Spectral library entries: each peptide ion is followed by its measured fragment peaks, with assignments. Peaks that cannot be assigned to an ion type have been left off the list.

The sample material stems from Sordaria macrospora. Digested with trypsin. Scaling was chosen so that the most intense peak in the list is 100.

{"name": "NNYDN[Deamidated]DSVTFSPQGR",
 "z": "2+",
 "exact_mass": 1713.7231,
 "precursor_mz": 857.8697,
 "ions": [[136.076, 17, "Y immonium"], [175.119, 4, "y1"], [201.098, 5, "a2"], [212.066, 23, "b2-NH3"], [226.117, 2, "int PQ"], [229.093, 52, "b2"], [232.140, 8, "y2"], [250.118, 3, "int NY-CO"], [278.114, 4, "int NY"], [279.097, 3, "int YD"], [346.088, 2, "int DN[Deamidated]D"], [360.199, 3, "y3"], [364.161, 2, "a3"], [375.129, 13, "b3-NH3"], [392.156, 21, "b3"], [393.142, 2, "int NYD"], [440.224, 5, "y4-NH3"], [457.251, 60, "y4"], [490.157, 7, "b4-NH3"], [507.182, 7, "b4"], [509.150, 5, "int YDN[Deamidated]D"], [544.283, 58, "y5"], [691.352, 37, "y6"], [720.209, 4, "b6-NH3"], [737.235, 2, "b6"], [792.400, 100, "y7"], [849.347, 2, "prec-NH3^2"], [891.468, 28, "y8"], [960.485, 2, "y9-H2O"], [978.500, 79, "y9"], [1093.526, 27, "y10"], [1190.532, 5, "y11-H2O"], [1208.554, 72, "y11"], [1305.562, 8, "y12-H2O"], [1323.580, 83, "y12"], [1486.633, 26, "y13"]]}
Certainty: 0.99

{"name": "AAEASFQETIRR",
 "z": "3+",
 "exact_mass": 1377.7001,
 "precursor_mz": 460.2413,
 "ions": [[101.070, 2, "Q immonium"], [102.055, 10, "E immonium"], [112.087, 3, "R-NH3 immonium"], [115.087, 36, "a2"], [120.081, 20, "F immonium"], [143.082, 29, "b2"], [173.092, 8, "int AE-CO"], [175.119, 16, "y1"], [183.076, 2, "int AE-H2O"], [201.087, 8, "int AE"], [207.113, 5, "int SF-CO"], [235.108, 2, "int SF"], [272.124, 6, "b3"], [273.179, 1, "y4^2"], [276.134, 2, "int FQ"], [337.699, 3, "y5^2"], [393.218, 3, "y6-NH3^2"], [427.277, 1, "y3-NH3"], [466.755, 1, "y7-NH3^2"], [475.265, 13, "y7^2"], [528.328, 4, "y4-NH3"], [645.335, 1, "y11-H2O^2"], [657.366, 7, "y5-NH3"], [785.430, 6, "y6-NH3"], [802.452, 12, "y6"], [932.489, 3, "y7-NH3"], [1018.534, 4, "y8-H2O"], [1036.555, 42, "y8"], [1107.590, 89, "y9"], [1218.623, 31, "y10-H2O"], [1236.634, 100, "y10"], [1307.674, 30, "y11"]]}
Certainty: 0.99

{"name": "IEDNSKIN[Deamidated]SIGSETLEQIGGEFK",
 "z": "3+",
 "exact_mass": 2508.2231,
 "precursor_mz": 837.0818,
 "ions": [[215.139, 57, "a2"], [243.134, 39, "b2"], [244.092, 5, "int GGE"], [294.180, 33, "y2"], [358.159, 9, "b3"], [480.246, 22, "y4"], [537.266, 96, "y5"], [558.285, 4, "b10^2"], [650.350, 55, "y6"], [669.317, 6, "b6-H2O"], [687.327, 16, "b6"], [760.389, 8, "y7-H2O"], [761.381, 33, "y7-NH3"], [778.408, 42, "y7"], [800.416, 20, "b7"], [889.433, 23, "y8-H2O"], [907.450, 100, "y8"], [915.438, 13, "b8"], [984.446, 6, "b9-H2O"], [1002.462, 15, "b9"], [1020.533, 58, "y9"], [1097.534, 7, "b10-H2O"], [1115.553, 5, "b10"], [1121.582, 54, "y10"], [1125.540, 6, "y21-NH3^2"], [1173.561, 6, "b22-NH3^2"], [1190.058, 5, "y22-NH3^2"], [1233.603, 4, "y11-NH3"], [1250.616, 19, "y11"], [1337.660, 4, "y12"], [1338.654, 7, "y12 M+1"], [1376.659, 5, "y13-H2O"], [1377.635, 4, "y13-NH3"], [1394.686, 28, "y13"], [1471.671, 9, "b14-H2O"], [1507.734, 4, "y14"], [1709.790, 17, "y16"]]}
Certainty: 0.98

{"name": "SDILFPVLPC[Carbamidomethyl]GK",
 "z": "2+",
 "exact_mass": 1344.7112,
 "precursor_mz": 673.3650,
 "ions": [[120.081, 8, "F immonium"], [129.102, 5, "y1-H2O"], [147.112, 1, "y1"], [169.133, 3, "int PV-CO"], [197.128, 5, "int PV"], [199.180, 5, "int IL-CO"], [201.123, 3, "int DI-CO"], [203.066, 7, "b2"], [204.134, 2, "y2"], [227.174, 7, "int IL"], [229.117, 2, "int DI"], [233.164, 4, "int LF-CO"], [258.090, 9, "int PC[Carbamidomethyl]"], [261.159, 5, "int LF"], [288.153, 6, "a3"], [298.138, 2, "b3-H2O"], [310.211, 4, "int PVL"], [315.111, 2, "int PC[Carbamidomethyl]G"], [316.150, 58, "b3"], [344.197, 2, "int FPV"], [364.165, 6, "y3"], [385.715, 8, "y7^2"], [401.239, 5, "a4"], [407.262, 1, "int PVLP"], [411.225, 2, "b4-H2O"], [429.234, 17, "b4"], [443.210, 5, "y4-H2O"], [457.281, 2, "int LFPV"], [461.217, 100, "y4"], [548.306, 5, "a5"], [567.291, 2, "int PVLPC[Carbamidomethyl]"], [574.302, 18, "y5"], [576.301, 2, "b5"], [770.422, 91, "y7"], [917.491, 36, "y8"]]}
Certainty: 0.99

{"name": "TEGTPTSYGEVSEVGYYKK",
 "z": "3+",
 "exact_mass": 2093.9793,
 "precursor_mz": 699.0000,
 "ions": [[159.076, 14, "int GT"], [171.113, 15, "int TP-CO"], [181.097, 9, "int TP-H2O"], [199.107, 16, "int TP"], [203.103, 100, "a2"], [217.081, 5, "int SE"], [231.097, 77, "b2"], [268.129, 12, "int PTS-H2O"], [270.109, 8, "b3-H2O"], [275.208, 12, "y2"], [286.139, 7, "int PTS"], [288.119, 25, "b3"], [292.164, 13, "int YK"], [371.156, 10, "b4-H2O"], [389.165, 13, "b4"], [438.272, 14, "y3"], [449.201, 7, "int PTSY"], [601.331, 7, "y4"], [635.263, 13, "int PTSYGE"], [658.357, 29, "y5"], [754.868, 6, "y13^2"], [757.424, 24, "y6"], [845.414, 17, "y15-NH3^2"], [853.919, 36, "y15^2"], [886.459, 12, "y7"], [973.500, 62, "y8"], [1005.406, 6, "b10-H2O"], [1072.568, 28, "y9"], [1201.595, 7, "y10"], [1258.630, 54, "y11"], [1421.688, 26, "y12"], [1508.727, 20, "y13"], [1509.730, 23, "y13 M+1"], [1609.782, 5, "y14"]]}
Certainty: 0.99

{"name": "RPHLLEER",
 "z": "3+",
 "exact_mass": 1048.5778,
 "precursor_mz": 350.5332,
 "ions": [[86.097, 100, "L/I immonium"], [102.055, 3, "E immonium"], [110.072, 69, "H immonium"], [112.087, 3, "R-NH3 immonium"], [157.109, 2, "y1-H2O"], [158.092, 4, "y1-NH3"], [175.119, 29, "y1"], [187.109, 6, "b3-H2O^2"], [223.156, 5, "int HL-CO"], [235.119, 3, "int PH"], [237.134, 3, "b2-NH3"], [251.150, 4, "int HL"], [254.161, 37, "b2"], [304.161, 28, "y2"], [373.211, 24, "b3-H2O"], [391.220, 42, "b3"], [433.205, 32, "y3"], [546.289, 47, "y4"], [659.367, 18, "y5"]]}
Certainty: 0.99